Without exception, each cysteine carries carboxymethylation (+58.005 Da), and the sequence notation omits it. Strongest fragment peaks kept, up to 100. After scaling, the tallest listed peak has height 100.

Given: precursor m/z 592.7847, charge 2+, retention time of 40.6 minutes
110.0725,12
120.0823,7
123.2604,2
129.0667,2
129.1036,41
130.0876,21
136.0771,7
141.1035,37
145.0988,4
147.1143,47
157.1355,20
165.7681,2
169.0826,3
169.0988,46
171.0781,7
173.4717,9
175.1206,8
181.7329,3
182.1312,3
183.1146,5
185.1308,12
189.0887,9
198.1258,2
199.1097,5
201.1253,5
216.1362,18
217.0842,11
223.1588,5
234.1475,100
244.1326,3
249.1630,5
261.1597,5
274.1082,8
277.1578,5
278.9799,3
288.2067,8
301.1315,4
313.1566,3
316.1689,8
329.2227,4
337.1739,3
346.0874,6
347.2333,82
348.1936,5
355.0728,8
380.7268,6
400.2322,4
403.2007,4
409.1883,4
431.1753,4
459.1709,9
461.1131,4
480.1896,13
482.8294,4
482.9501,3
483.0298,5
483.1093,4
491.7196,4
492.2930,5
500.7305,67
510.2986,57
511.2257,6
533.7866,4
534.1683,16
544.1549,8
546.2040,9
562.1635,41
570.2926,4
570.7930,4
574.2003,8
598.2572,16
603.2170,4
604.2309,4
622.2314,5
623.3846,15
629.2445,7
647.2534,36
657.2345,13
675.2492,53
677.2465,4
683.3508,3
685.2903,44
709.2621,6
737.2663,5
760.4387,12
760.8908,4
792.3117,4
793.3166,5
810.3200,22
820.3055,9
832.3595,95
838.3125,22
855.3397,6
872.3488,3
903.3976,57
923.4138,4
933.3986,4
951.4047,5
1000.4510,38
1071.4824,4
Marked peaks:
- y1, 147.11
- y2, 261.16
- y3, 348.19
- y4, 511.23
- y5, 598.26
- y6, 685.29
- y7, 832.36
- y8, 903.40
- y9, 1000.45
- y9^2, 500.73
- y10, 1071.48
- b2, 185.13
- y1-18, 129.10
- y1-17, 130.09
- y2-17, 244.13
- y9-18^2, 491.72
- a2, 157.14
- int. PAF, 316.17
- int. PAFS, 403.20
- imm. F, 120.08
Rank 1: IAPAFSSM(diox)SNK
Posterior probability: 0.90
Modified residues: dioxidation on M8 | Intensity explained: 35% | Bond coverage: 10 of 10 | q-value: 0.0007 | Measured neutral mass: 1183.555 Da | Order not shown by the fragments: none

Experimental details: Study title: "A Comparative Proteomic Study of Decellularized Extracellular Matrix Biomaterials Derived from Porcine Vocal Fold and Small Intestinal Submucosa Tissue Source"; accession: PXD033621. Sample source (organism): Sus scrofa. The sample: material: small intestinal submucosa; treatment: decellularized (commercial). Protein digestion was performed with trypsin. Acquired on Orbitrap Fusion.